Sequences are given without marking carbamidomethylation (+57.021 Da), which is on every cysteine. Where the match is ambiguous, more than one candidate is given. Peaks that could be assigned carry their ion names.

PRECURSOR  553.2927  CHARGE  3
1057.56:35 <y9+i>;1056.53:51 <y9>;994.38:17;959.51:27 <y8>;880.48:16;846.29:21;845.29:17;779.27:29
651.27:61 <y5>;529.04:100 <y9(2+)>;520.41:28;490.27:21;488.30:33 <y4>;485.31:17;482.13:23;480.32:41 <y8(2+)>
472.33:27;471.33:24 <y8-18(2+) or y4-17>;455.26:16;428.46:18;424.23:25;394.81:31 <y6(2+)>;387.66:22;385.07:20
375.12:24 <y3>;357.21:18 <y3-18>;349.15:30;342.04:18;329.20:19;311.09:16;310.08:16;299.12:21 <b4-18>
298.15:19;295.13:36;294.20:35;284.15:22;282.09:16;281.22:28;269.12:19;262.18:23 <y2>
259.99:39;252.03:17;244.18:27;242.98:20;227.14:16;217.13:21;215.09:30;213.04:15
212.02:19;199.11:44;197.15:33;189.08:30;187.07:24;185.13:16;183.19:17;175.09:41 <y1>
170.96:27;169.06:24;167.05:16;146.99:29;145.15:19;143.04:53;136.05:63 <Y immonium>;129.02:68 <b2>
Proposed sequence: GASTLTAPNGHYILSR (prob. 99%)
Modifications: none | Calculated monoisotopic mass: 1656.8584 Da | Error: -1.3 ppm | Share of listed intensity explained: 37% | Bond coverage: 9 of 15 | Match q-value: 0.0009 | Species: Rattus norvegicus | Order not shown by the fragments: G1-A2, S3-A7, N9-G10

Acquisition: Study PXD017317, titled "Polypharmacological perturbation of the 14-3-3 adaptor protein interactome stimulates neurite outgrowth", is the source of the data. The sample was prepared from Rattus norvegicus. Sample details: material: cortical neuron lysate; time: 7 days in vitro; extract: GST-14-3-3 epsilon pull-down. enzyme=trypsin. Spectra were acquired on Orbitrap Fusion. MS2 resolution: low (0.5 m/z tolerance).